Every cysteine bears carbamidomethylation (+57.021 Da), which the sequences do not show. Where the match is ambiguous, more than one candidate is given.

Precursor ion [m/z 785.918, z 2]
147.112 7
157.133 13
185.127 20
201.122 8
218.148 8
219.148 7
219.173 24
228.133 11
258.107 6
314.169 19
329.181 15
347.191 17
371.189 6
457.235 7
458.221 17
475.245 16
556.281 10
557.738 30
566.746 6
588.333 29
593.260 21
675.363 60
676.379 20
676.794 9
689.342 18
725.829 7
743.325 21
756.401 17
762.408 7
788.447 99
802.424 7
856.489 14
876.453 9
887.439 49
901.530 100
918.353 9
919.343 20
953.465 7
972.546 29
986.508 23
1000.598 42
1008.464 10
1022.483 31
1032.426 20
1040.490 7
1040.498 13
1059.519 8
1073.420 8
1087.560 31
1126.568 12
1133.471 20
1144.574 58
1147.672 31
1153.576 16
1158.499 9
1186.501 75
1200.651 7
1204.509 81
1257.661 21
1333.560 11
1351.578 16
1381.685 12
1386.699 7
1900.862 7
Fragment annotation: 556.281 is y4+; 756.401 is y6+ +TV; 887.439 is y7+ +M; 986.508 is y8+ +V; 1087.560 is y9+ +T; 1144.574 is y10+ +G; 1257.661 is y11+ +L; 1386.699 is y12+ +E; 185.127 is b2+ +AL; 314.169 is b3+ +E; 1126.568 is y10-H2O+; 157.133 is a2+
Suggested sequence: ALELGTVMTVFSFR
Certainty: almost certain
Also possible: none
Modified residues: none
Molecular formula: C72H115N17O20S
Monoisotopic mass: 1569.8225 Da
Matched intensity: 20%
Backbone bonds with an ion: 8 of 13
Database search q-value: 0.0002
Protein match: 1-phosphatidylinositol 4,5-bisphosphate phosphodiesterase gamma-2 (PLCG2, P16885)
Location: 21-34
Species: Homo sapiens
Stretches of unproven order: A1-L2, T9-V10, F11-R14

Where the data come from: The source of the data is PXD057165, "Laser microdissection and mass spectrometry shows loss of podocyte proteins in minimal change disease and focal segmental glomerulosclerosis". Organism(s): Homo sapiens. Digestion was done with trypsin. Recorded on Q Exactive.